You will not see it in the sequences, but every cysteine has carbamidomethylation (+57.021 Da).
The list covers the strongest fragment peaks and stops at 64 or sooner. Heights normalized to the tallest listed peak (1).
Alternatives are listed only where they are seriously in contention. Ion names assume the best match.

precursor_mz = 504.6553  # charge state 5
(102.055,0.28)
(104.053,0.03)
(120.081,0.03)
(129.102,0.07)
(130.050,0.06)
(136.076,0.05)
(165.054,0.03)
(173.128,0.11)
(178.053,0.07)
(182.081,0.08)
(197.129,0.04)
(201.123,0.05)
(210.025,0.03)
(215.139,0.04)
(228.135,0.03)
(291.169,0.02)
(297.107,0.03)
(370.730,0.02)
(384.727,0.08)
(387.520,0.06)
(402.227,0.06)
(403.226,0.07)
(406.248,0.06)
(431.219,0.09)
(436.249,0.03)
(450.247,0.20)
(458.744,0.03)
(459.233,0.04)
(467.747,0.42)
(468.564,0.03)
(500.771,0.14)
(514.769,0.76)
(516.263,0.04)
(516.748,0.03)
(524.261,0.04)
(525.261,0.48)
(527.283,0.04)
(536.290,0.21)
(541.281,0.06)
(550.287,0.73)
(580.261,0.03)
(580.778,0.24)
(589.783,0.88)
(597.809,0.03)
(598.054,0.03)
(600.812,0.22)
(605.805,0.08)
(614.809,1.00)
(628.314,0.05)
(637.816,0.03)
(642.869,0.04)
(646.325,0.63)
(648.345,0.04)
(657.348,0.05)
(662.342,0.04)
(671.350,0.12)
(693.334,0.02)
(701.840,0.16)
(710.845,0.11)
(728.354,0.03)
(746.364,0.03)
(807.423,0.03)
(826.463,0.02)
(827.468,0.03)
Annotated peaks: {"y6^2+": 403.226, "y7^2+": 467.747, "y8^2+": 525.261, "y9^2+": 589.783, "y10^2+": 646.325, "y10^3+": 431.219, "y11^2+": 710.845, "y12^2+": 746.364, "b6^2+": 384.727, "b7^2+": 450.247, "b8^2+": 514.769, "b9^2+": 550.287, "b10^2+": 614.809, "b11^2+": 671.350, "y7-H2O^2+": 458.744, "y7-NH3^2+": 459.233, "y8-NH3^2+": 516.748, "y9-H2O^2+": 580.778, "y10-NH3^2+": 637.816, "y11-H2O^2+": 701.840, "b2-NH3^2+": 120.081, "b9-H2O^2+": 541.281, "b10-H2O^2+": 605.805, "b11-H2O^2+": 662.342, "int QV": 228.135, "int VREM": 516.263, "imm(E)": 102.055, "imm(M)": 104.053}
What it could be: {"VRQVREMEAELEDERKQRSM": "high, 90%"}
Formula: C101H175N35O36S2 | Precursor mass error: +0.8 ppm | Explained intensity: 77% | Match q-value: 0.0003 | Source protein: Myosin-9 (MYH9, P35579) | Species: Homo sapiens | Neutral mass: 2518.240 Da | Stretches of unproven order: V1-E6, R15-M20

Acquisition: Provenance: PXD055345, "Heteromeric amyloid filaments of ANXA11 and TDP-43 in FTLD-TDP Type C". Sample species: Homo sapiens. Digestion: chymotrypsin. MS instrument: Q Exactive Plus | fragmentation: HCD.